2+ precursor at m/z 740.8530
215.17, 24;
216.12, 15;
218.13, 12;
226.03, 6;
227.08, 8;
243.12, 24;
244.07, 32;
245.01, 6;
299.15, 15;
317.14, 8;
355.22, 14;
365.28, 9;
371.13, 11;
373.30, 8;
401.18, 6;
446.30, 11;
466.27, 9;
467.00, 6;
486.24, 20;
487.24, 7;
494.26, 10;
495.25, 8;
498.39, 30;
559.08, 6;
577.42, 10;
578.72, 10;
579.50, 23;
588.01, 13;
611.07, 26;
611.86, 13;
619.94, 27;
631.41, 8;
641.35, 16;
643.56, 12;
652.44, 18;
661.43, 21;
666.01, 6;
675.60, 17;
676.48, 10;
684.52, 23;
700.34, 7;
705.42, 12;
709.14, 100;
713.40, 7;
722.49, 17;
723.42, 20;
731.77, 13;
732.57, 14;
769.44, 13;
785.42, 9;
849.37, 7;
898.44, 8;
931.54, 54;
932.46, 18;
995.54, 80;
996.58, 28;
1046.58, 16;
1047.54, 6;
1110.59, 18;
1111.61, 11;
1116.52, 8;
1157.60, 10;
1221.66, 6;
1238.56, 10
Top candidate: LEQDPEKFEM(ox)AK [near certain, 99%]
Modifications: oxidation on M10; Matched intensity: 39%; Measured neutral mass: 1479.691 Da
Annotation: 215.17 a2, 218.13 y2, 243.12 b2, 365.28 y3, 371.13 b3, 486.24 b4, 487.24 b4 isotope, 494.26 y4, 498.39 y8^2+, 619.94 y10^2+, 641.35 y5, 684.52 y11^2+, 731.77 parent-18^2+, 769.44 y6, 898.44 y7, 995.54 y8, 996.58 y8 isotope, 1110.59 y9, 1111.61 y9 isotope, 1116.52 b9, 1221.66 y10-17, 1238.56 y10

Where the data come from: Experimental condition: organism: enrichment culture (Acetobacterium wieringae and Comamonas sp.); material: cells; medium: H2/bicarbonate minimal medium; treatment: isoprene; time: 10 days. The sample was digested using trypsin. MS instrument: Orbitrap Fusion Lumos | fragmentation: HCD. Low-resolution MS/MS; allow 0.5 m/z on fragment masses.